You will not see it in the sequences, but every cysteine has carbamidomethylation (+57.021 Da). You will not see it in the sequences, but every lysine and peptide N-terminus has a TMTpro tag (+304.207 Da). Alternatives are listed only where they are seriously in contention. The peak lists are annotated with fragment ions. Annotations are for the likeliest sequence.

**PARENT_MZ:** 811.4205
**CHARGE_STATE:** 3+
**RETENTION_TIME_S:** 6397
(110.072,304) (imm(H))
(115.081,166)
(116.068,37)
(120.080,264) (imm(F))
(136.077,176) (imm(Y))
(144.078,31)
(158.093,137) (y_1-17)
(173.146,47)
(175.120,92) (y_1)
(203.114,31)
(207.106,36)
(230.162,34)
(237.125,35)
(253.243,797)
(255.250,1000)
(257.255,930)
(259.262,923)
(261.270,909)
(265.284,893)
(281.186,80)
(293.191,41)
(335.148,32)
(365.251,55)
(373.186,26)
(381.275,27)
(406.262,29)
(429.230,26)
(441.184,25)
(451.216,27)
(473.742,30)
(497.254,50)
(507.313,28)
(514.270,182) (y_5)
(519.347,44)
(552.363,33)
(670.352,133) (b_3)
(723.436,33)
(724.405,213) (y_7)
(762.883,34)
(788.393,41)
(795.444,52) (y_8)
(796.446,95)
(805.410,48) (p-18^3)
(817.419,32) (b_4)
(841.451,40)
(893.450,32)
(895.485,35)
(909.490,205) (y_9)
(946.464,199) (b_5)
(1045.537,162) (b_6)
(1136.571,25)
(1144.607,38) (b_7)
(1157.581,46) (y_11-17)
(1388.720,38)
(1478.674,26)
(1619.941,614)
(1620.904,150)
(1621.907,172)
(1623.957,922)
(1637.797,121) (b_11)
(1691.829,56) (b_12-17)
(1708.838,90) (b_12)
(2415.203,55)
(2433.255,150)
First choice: AMYFEVVNQHNAPIPQGGR
Chance of being right: 99%
Also possible: none in contention
Molecular formula: C102[13C]7H167N29[15N]2O30S; From protein: Protein transport protein SEC23 (Sec23a, G3HGF9); Taxon: Cricetulus griseus; Neutral mass: 2431.240 Da; Cleavage: one end was not made by the enzyme; Residues whose order the peaks leave open: A1-Y3, N8-H10, P13-I14, P15-G18

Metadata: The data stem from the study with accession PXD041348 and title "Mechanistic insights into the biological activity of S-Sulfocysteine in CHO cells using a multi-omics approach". In terms of species, the sample is from Cricetulus griseus. The sample: run type: fraction series; strain: CHO-K1 GS; material: cells; extract: tryptic peptides, high pH reversed-phase fraction; fraction: fraction 3. Digestion enzyme: trypsin. Measured on timsTOF Pro.